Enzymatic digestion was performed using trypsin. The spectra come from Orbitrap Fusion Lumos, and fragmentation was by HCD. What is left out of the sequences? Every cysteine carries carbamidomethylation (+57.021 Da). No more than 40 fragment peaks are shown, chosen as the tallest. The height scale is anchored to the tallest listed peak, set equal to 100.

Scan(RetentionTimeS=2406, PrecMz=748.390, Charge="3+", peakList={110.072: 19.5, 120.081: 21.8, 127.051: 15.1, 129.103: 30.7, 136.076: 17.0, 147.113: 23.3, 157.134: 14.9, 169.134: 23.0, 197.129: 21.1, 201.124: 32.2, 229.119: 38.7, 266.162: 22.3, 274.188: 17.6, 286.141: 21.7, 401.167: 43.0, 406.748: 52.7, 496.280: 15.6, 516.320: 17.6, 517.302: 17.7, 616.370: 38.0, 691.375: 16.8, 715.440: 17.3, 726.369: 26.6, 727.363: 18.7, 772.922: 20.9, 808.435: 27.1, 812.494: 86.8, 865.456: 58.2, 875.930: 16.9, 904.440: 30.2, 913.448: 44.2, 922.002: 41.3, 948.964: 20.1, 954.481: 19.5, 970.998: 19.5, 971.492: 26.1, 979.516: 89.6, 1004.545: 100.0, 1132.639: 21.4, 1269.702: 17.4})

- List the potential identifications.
  GDIDLNAFQHKPYLDQQIK
Match probability: 99%
Close rivals: n/a

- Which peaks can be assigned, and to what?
  110.072 H immonium | 120.081 F immonium | 129.103 y1-18 | 136.076 Y immonium | 147.113 y1 | 201.124 internal DI-28 | 229.119 internal DI | 266.162 internal HK | 286.141 b3 | 401.167 b4 | 516.320 y4 | 772.922 y12^2 | 808.435 y13^2 | 865.456 y14^2 | 922.002 y15^2 | 970.998 y16-17^2 | 971.492 y16-17^2 13C | 979.516 y16^2 | 1004.545 y8 | 1132.639 y9 | 1269.702 y10